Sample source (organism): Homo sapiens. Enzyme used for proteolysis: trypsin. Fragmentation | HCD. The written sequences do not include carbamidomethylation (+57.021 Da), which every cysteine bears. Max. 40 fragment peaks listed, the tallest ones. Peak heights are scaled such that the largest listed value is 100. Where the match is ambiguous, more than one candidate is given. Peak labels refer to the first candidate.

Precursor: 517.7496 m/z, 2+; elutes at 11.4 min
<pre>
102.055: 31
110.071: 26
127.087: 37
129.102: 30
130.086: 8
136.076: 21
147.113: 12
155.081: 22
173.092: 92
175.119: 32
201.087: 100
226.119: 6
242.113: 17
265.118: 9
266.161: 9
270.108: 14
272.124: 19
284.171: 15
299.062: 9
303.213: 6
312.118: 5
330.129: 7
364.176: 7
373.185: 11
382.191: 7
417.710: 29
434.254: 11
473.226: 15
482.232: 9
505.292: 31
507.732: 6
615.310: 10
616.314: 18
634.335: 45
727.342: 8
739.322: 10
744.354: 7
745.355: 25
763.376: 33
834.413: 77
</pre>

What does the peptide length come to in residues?
9 residues.

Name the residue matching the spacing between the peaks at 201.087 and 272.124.
The peaks are 71.037 apart, matching alanine (A) with residue mass 71.037.

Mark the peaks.
  175.12 y1
  303.21 y2
  434.25 y3
  505.29 y4
  634.34 y5
  763.38 y6
  382.19 y6(2+)
  834.41 y7
  417.71 y7(2+)
  482.23 y8(2+)
  201.09 b2
  272.12 b3
  373.19 y6-H2O(2+)
  473.23 y8-H2O(2+)
  173.09 a2
  312.12 internal-EAE-H2O
  330.13 internal-EAE
  102.06 imm(E)

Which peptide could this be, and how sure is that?
AEAEEAMKR
Confidence in the match: 99%

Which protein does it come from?
Laminin subunit gamma-2 (LAMC2, Q13753), residues 967 to 975.

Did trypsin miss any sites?
1, C-terminal to K8.

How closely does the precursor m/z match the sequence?
Against the calculated m/z of 517.7504, the error is -1.5 ppm.